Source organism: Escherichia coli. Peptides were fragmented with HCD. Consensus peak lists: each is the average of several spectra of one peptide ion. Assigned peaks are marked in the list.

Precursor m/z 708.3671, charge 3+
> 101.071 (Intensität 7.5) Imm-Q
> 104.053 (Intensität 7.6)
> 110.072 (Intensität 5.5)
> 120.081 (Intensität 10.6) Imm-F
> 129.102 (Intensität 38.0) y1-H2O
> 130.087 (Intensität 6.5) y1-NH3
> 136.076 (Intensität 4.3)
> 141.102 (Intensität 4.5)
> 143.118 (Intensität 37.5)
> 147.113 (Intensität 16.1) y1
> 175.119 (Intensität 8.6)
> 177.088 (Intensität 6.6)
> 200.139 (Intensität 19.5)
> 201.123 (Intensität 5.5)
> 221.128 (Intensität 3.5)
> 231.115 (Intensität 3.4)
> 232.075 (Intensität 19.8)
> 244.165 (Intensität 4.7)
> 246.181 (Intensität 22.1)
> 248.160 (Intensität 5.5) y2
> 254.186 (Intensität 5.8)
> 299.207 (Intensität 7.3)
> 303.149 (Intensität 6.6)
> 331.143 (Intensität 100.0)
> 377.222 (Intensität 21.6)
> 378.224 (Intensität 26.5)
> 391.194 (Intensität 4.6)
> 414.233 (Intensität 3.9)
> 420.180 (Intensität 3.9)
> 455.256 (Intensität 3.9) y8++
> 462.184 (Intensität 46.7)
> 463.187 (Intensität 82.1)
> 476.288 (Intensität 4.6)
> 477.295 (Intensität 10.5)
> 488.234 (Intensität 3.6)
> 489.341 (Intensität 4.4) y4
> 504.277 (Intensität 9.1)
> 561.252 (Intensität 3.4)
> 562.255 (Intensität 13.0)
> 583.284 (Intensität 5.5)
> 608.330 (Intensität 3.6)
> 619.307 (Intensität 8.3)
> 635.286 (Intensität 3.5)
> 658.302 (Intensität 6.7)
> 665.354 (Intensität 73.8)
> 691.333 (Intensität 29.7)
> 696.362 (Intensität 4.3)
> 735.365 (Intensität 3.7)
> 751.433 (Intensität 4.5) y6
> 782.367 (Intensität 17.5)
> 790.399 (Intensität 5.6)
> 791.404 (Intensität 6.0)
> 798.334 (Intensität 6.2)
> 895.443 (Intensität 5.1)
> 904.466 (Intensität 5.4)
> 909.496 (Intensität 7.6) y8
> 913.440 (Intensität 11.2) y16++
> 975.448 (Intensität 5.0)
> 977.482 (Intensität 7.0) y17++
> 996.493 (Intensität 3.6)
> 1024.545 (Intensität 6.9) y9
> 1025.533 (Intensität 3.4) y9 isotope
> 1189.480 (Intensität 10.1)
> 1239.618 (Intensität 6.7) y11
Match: [+56.0262]-LKDLETQSQDGTFDKLTK
Match confidence: strong, 90%
Modified residues: propionylation on the N-terminus | Chemical formula: C92H151N23O34 | Theoretical neutral mass: 2122.0794 Da | Matched intensity: 16% | Backbone bonds with an ion: 9 of 17 | Protein match: Small ribosomal subunit protein uS2 (rpsB, P0A7V0) | Protein's organism: Escherichia coli